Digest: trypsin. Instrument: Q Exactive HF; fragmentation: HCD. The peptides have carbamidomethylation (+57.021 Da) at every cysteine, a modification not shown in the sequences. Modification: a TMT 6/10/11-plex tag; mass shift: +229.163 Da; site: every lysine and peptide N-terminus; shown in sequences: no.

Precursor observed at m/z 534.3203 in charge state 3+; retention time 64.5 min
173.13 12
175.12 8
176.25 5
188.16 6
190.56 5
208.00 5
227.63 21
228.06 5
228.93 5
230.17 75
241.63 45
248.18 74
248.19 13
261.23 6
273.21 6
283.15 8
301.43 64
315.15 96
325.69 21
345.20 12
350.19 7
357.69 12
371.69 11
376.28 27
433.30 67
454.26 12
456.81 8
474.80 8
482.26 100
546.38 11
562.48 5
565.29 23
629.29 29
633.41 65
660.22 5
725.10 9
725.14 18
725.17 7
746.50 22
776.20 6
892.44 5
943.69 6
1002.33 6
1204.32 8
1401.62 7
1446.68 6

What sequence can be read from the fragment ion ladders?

Precursor record: m/z 534.3203 | charge 3+ | neutral mass 1599.939 Da.

We read the y series from the C-terminus, starting from water plus a proton (19.018):
y1 376.28: +357.26 = K(+229.16)
y2 433.30: +57.02 = G
y3 546.38: +113.08 = L/I
y4 633.41: +87.03 = S
y5 746.50: +113.09 = L/I
Interval from the last y ion to the full peptide (MH+): 854.45 = residues left unassigned

b ions in order from the N-terminus, measured from a proton (1.007):
b1 345.20: +344.19 = D with the terminal +229.16
b2 482.26: +137.06 = H
b3 629.29: +147.03 = M(+15.99)

Joining the ladders at b 629.29 and y 746.50: 226.16 = perhaps L/I + L/I

From these steps alone: DHM(ox)[gap 226.16]LSLGK. Leu and Ile weigh the same, so both are written L.

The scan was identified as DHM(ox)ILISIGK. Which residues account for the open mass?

Gap 226.16 -> IL (226.168)
Peptide mass: 1599.942 Da (calculated).

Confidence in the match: 0.99
Fragment matches: y1 = 376.28 | y2 = 433.30 | y3 = 546.38 | y4 = 633.41 | y5 = 746.50 | b1 = 345.20 | b2 = 482.26 | b2(2+) = 241.63 | b3 = 629.29 | b3(2+) = 315.15 | b4(2+) = 371.69 | b3-CH4SO = 565.29 | a2 = 454.26 | intact tag = 230.17